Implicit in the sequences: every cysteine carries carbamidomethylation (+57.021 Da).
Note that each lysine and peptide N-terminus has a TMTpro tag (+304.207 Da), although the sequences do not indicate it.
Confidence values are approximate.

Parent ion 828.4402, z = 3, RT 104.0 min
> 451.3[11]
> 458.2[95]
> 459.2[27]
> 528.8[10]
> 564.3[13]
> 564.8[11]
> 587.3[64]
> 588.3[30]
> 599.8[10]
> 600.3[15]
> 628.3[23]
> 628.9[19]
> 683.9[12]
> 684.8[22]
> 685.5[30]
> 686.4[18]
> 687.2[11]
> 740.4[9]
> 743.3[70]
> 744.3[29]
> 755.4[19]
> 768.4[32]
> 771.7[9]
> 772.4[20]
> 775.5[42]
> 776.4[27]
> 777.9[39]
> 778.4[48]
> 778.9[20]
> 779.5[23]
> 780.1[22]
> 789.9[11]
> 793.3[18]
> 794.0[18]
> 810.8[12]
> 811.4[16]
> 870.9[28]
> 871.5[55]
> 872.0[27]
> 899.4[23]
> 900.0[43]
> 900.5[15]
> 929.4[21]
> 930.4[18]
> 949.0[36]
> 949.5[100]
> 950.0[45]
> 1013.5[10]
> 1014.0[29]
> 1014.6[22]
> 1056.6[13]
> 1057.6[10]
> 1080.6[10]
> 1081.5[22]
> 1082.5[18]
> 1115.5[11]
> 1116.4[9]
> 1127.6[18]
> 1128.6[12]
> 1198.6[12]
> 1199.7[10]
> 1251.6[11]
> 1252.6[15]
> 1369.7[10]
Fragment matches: 458.2 y4, 587.3 y5 +E, 743.3 y7 +GV, 929.4 y8 +W, 1115.5 y10 +DA, 775.5 b4, 1056.6 b7 +PLA, 1127.6 b8 +A, 1198.6 b9 +A, 628.3 b10^2 +G, 684.8 b11^2 +L, 778.4 b13^2 +DA, 871.5 b14^2 +W, 900.0 b15^2 +G, 949.5 b16^2 +V, 1013.5 b17^2 +E, 459.2 y4 M+1, 588.3 y5 M+1, 744.3 y7 M+1, 776.4 b4 M+1, 1057.6 b7 M+1, 1116.4 y10 M+1, 1128.6 b8 M+1, 1199.7 b9 M+1
Peptide: DELLPLAAAGLDAWGVEPADR 0.99
Mods: only the fixed ones
Molecular formula: C105[13C]7H176N26[15N]2O35
Calculated mass: 2482.3028 Da
Mass error: -1.6 ppm
Bond coverage: 11 of 20
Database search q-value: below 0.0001
Protein: Glutamate--cysteine ligase (KY5_1104c, A0A291Q3E0)
Protein positions: 415-435
Species: Streptomyces formicae
Stretches of unproven order: D1-L4, P5-A7, D12-A13, P18-R21

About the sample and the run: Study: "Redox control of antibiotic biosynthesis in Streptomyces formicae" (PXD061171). Origin (species): Streptomyces formicae. The sample: material: whole-cell biomass; medium: SFM agar; time: 5 days growth. Proteins were proteolysed with trypsin. MS2 spectra: CID, acquired on Orbitrap Eclipse. Fragment tolerance: 0.5 m/z.